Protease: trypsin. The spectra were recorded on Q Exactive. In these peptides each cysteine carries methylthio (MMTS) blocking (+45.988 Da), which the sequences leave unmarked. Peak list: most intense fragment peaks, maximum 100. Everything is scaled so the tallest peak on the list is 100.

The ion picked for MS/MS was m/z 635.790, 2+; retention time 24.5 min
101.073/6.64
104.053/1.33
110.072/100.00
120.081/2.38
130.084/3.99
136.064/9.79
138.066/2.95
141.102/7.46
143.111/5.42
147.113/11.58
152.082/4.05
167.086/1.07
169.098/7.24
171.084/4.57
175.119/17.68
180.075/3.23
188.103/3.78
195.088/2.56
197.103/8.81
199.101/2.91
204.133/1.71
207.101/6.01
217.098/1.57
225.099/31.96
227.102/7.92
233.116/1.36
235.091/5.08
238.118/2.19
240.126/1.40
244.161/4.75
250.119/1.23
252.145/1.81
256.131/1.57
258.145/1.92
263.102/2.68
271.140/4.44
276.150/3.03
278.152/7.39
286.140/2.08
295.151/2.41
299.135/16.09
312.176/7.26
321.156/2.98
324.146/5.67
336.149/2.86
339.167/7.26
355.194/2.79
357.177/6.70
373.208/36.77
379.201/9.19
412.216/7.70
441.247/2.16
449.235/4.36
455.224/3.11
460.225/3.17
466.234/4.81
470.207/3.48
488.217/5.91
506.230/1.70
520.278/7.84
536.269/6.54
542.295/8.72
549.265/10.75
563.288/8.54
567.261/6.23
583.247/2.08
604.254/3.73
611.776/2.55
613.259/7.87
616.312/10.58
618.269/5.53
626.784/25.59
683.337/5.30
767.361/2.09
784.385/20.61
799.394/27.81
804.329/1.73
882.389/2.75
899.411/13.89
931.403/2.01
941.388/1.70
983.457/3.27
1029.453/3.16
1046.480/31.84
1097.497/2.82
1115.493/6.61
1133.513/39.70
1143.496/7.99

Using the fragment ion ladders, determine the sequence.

Precursor m/z 635.790 at 2+ works out to 1269.565 Da neutral mass.

The y ladder begins at 19.018 (water plus a proton) and is read from the C-terminus:
y1 175.119: +156.101 = R
y2 312.176: +137.057 = H
y3 449.235: +137.059 = H
y4 536.269: +87.034 = S
y5 683.337: +147.068 = F
y6 784.385: +101.048 = T
y7 899.411: +115.026 = D
y8 1046.480: +147.069 = F
y9 1133.513: +87.033 = S
From: last y ion; to: whole peptide (MH+); difference: 137.06 = H

The peptide matched here is HSFDTFSHHR; its mass is calculated as 1269.564 Da.

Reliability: 99%
Peak assignments: {"imm(H)": 110.072, "y9": 1133.513, "b2": 225.099, "y8": 1046.480, "precursor-H2O++": 626.784, "y6": 784.385, "y1": 175.119, "y7": 899.411, "a2": 197.103, "y2": 312.176, "y9-H2O": 1115.493, "y4": 536.269, "y9++": 567.261, "y5": 683.337, "y3": 449.235, "y8-NH3": 1029.453, "y7-NH3": 882.389, "int(FD)": 263.102, "y2-NH3": 295.151, "imm(F)": 120.081, "y6-NH3": 767.361, "b7-H2O": 804.329, "b8-H2O": 941.388}